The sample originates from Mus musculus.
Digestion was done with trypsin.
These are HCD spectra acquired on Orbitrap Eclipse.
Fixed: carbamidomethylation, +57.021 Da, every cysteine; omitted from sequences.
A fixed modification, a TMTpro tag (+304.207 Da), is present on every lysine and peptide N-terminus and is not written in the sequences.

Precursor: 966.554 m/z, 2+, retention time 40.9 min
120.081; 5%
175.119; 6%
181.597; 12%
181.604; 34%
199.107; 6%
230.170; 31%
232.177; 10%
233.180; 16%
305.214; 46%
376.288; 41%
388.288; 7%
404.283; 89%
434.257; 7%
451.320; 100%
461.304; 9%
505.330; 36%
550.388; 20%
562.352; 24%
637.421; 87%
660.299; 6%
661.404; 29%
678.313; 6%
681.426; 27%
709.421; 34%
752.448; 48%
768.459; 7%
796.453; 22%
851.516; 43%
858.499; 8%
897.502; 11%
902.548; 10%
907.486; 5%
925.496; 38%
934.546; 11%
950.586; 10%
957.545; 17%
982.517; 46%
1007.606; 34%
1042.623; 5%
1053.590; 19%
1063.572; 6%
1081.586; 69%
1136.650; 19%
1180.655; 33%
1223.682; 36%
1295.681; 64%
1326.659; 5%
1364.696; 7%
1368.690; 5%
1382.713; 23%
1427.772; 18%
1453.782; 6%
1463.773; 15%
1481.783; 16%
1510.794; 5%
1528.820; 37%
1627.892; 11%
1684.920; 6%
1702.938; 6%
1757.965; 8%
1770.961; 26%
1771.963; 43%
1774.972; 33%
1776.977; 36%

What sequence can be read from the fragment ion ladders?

The precursor ion at m/z 966.554 carries charge 2+, so its neutral mass is 1931.093 Da.

y series, read from the C-terminus, beginning at water plus a proton (19.018):
y1 451.320: +432.302 = K(+304.21)
y2 550.388: +99.068 = V
y3 637.421: +87.033 = S
y4 752.448: +115.027 = D
y5 851.516: +99.068 = V
y6 950.586: +99.070 = V
y7 1007.606: +57.020 = G
y8 1136.650: +129.044 = E
y9 1223.682: +87.032 = S
y11 1427.772: +204.090 = a gap consistent with F + G
y12 1528.820: +101.048 = T
What is left from the last y ion to MH+: 403.28 = V with the terminal +304.21

b series (read from the N-terminus; start 1.007, a proton):
b1 404.283: +403.276 = V with the terminal +304.21
b2 505.330: +101.047 = T
b3 562.352: +57.022 = G
b4 709.421: +147.069 = F
b5 796.453: +87.032 = S
b6 925.496: +129.043 = E
b7 982.517: +57.021 = G
b8 1081.586: +99.069 = V
b9 1180.655: +99.069 = V
b10 1295.681: +115.026 = D
b11 1382.713: +87.032 = S
b12 1481.783: +99.070 = V
From the final b ion to the full peptide (MH+, water subtracted): 432.31 = K(+304.21)

The peptide comes out as VTGFSEGVVDSVK, calculated mass 1931.086 Da.

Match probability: 99%
Peak labels: 451.320 (y1+); 550.388 (y2+); 637.421 (y3+); 752.448 (y4+); 851.516 (y5+); 950.586 (y6+); 1007.606 (y7+); 1136.650 (y8+); 1223.682 (y9+); 1427.772 (y11+); 1528.820 (y12+); 404.283 (b1+); 505.330 (b2+); 562.352 (b3+); 709.421 (b4+); 796.453 (b5+); 925.496 (b6+); 982.517 (b7+); 1081.586 (b8+); 1180.655 (b9+); 1295.681 (b10+); 1382.713 (b11+); 1481.783 (b12+); 907.486 (b6-H2O+); 1063.572 (b8-H2O+); 1364.696 (b11-H2O+); 1463.773 (b12-H2O+); 376.288 (a1+); 681.426 (a4+); 768.459 (a5+); 897.502 (a6+); 1053.590 (a8+); 1453.782 (a12+); 957.545 (precursor-H2O++); 120.081 (immonium F); 305.214 (whole tag)